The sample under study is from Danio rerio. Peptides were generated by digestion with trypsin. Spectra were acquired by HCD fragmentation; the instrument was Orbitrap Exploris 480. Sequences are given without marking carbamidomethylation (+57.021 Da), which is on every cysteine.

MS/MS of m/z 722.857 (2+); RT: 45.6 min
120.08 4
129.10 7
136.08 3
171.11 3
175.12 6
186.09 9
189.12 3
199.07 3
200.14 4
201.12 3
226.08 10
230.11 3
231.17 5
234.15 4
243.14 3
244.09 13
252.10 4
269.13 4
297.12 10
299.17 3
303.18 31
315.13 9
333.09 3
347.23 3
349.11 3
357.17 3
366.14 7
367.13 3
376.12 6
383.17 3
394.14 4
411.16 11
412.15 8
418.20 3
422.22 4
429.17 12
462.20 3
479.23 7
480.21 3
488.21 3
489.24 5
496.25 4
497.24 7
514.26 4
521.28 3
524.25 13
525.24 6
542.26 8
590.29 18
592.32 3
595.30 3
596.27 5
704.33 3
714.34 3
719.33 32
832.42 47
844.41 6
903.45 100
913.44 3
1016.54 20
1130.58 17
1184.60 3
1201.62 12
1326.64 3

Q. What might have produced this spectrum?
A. ENANIALETADQR
Posterior probability: 99%
Competing matches: n/a

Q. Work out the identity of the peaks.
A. y1 (175.12) | y2 (303.18) | y3 (418.20) | y4 (489.24) | y5 (590.29) | y6 (719.33) | y7 (832.42) | y8 (903.45) | y9 (1016.54) | y10 (1130.58) | y11 (1201.62) | b2 (244.09) | b3 (315.13) | b4 (429.17) | b5 (542.26) | y11-NH3 (1184.60) | b2-H2O (226.08) | b3-H2O (297.12) | b4-H2O (411.16) | b4-NH3 (412.15) | b5-H2O (524.25) | b5-NH3 (525.24) | b6-NH3 (596.27) | a5 (514.26) | prec-NH3^2+ (714.34) | int(NA) (186.09) | int(LE) (243.14) | int(ANI) (299.17)